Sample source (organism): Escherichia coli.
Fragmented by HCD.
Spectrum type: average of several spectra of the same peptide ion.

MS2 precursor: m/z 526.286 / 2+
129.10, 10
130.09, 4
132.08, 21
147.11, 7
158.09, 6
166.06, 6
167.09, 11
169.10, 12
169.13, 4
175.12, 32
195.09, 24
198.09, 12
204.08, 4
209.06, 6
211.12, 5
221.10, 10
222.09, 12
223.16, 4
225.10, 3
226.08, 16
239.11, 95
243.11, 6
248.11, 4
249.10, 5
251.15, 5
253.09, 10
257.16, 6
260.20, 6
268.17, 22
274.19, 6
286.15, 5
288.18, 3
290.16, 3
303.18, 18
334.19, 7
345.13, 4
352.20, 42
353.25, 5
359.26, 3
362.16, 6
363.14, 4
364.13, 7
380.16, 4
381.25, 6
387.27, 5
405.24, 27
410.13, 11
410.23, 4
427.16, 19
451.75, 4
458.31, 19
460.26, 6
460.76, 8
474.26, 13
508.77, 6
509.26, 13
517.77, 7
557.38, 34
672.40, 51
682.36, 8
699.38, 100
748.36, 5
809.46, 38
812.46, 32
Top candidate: NQHDVAIVR
Confidence: 0.99
Formula: C44H74N16O14; Bonds covered: 7 of 8; Taxon: Escherichia coli; Stretches of unproven order: N1-Q2
Labelled peaks:
* 175.12 = y1
* 274.19 = y2
* 387.27 = y3
* 458.31 = y4
* 557.38 = y5
* 672.40 = y6
* 809.46 = y7
* 405.24 = y7(2+)
* 243.11 = b2
* 158.09 = y1-NH3
* 257.16 = y2-NH3
* 460.26 = y8-H2O(2+)
* 460.76 = y8-NH3(2+)
* 225.10 = b2-H2O
* 226.08 = b2-NH3
* 362.16 = b3-H2O
* 363.14 = b3-NH3
* 517.77 = precursor-NH3(2+)
* 286.15 = int DVA